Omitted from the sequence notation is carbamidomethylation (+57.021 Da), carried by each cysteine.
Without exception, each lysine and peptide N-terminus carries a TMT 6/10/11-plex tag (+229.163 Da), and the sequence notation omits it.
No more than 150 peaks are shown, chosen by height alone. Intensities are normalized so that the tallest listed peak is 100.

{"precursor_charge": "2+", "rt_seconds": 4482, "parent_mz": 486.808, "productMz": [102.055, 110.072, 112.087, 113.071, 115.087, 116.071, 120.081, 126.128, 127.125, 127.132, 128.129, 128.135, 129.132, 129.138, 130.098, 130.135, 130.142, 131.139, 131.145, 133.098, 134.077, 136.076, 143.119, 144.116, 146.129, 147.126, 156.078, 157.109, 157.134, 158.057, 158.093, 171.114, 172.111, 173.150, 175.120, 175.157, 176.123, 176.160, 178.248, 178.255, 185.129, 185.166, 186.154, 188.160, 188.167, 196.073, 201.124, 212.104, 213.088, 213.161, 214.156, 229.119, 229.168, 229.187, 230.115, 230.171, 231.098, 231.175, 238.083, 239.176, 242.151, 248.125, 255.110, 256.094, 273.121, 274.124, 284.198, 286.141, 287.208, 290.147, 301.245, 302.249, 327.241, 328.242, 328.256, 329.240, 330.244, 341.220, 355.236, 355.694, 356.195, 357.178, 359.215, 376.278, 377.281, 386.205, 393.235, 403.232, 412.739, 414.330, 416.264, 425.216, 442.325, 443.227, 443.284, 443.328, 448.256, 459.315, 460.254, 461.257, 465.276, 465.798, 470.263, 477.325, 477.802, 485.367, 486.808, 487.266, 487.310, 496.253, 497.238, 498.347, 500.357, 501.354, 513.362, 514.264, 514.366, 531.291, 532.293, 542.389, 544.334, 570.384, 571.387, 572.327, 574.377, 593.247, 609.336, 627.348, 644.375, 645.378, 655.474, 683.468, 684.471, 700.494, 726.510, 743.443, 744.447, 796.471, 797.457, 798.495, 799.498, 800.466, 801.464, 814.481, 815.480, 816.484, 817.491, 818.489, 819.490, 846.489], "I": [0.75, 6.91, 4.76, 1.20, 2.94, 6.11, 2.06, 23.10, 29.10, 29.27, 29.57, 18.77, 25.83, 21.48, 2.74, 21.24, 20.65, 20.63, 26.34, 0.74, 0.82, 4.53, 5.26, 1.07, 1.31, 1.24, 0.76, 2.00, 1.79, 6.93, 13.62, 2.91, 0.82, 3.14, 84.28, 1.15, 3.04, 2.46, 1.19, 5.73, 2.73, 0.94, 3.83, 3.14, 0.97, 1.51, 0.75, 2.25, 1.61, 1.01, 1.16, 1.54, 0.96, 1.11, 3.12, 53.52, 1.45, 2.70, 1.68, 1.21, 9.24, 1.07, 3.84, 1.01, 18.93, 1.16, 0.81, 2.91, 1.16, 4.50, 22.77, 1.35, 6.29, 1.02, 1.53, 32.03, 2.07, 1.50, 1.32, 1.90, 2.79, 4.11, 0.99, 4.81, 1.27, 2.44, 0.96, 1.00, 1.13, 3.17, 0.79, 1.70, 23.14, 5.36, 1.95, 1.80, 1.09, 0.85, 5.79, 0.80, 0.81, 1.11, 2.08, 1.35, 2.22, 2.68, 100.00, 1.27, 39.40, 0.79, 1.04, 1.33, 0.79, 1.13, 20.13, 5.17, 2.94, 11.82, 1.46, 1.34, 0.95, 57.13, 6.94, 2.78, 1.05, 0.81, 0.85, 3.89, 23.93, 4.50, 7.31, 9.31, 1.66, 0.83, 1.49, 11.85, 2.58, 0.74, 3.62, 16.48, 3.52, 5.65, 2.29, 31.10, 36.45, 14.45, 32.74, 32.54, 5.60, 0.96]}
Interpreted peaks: 175.12 [y1] | 290.15 [y2] | 403.23 [y3] | 460.25 [y4] | 531.29 [y5] | 644.38 [y6] | 329.24 [b1] | 442.33 [b2] | 513.36 [b3] | 570.38 [b4] | 683.47 [b5] | 798.50 [b6] | 157.11 [y1-H2O] | 158.09 [y1-NH3] | 273.12 [y2-NH3] | 386.21 [y3-NH3] | 443.23 [y4-NH3] | 514.26 [y5-NH3] | 627.35 [y6-NH3] | 301.25 [a1] | 414.33 [a2] | 542.39 [a4] | 655.47 [a5] | 477.80 [precursor-H2O^2+] | 486.81 [precursor^2+] | 143.12 [internal GI-CO] | 157.13 [internal LA-CO] | 171.11 [internal GI] | 185.13 [internal LA] | 201.12 [internal ID-CO] | 229.12 [internal ID] | 242.15 [internal LAG] | 286.14 [internal GID] | 355.24 [internal LAGI] | 357.18 [internal AGID] | 112.09 [immonium R-NH3] | 230.17 [cleaved tag] | 126.13 [reporter ion] | 127.13 [reporter ion] | 127.13 [reporter ion] | 128.13 [reporter ion] | 128.14 [reporter ion] | 129.13 [reporter ion] | 129.14 [reporter ion] | 130.14 [reporter ion] | 130.14 [reporter ion] | 131.14 [reporter ion] | 131.15 [reporter ion] | 176.12 [y1 isotope] | 231.18 [cleaved tag isotope] | 274.12 [y2-NH3 isotope] | 302.25 [a1 isotope] | 330.24 [b1 isotope] | 443.33 [b2 isotope] | 461.26 [y4 isotope] | 487.31 [precursor^2+ isotope] | 514.37 [b3 isotope] | 532.29 [y5 isotope] | 571.39 [b4 isotope] | 645.38 [y6 isotope] | 684.47 [b5 isotope] | 799.50 [b6 isotope]
Putative peptide: VLAGIDR
Match confidence: 99%
Calculated mass: 971.5967 Da
Share of listed intensity explained: 74%
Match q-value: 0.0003
Organism: Desulfitobacterium hafniense
Order not fixed by the main ion series: none

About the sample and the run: Organism: Desulfitobacterium hafniense DCB-2. Sample conditions: strain: DCB-2; material: cells; extract: OFF-Gel peptide fraction; fraction: 05. Digestion enzyme: trypsin. Fragment spectra were generated by HCD and measured on Orbitrap Fusion Lumos.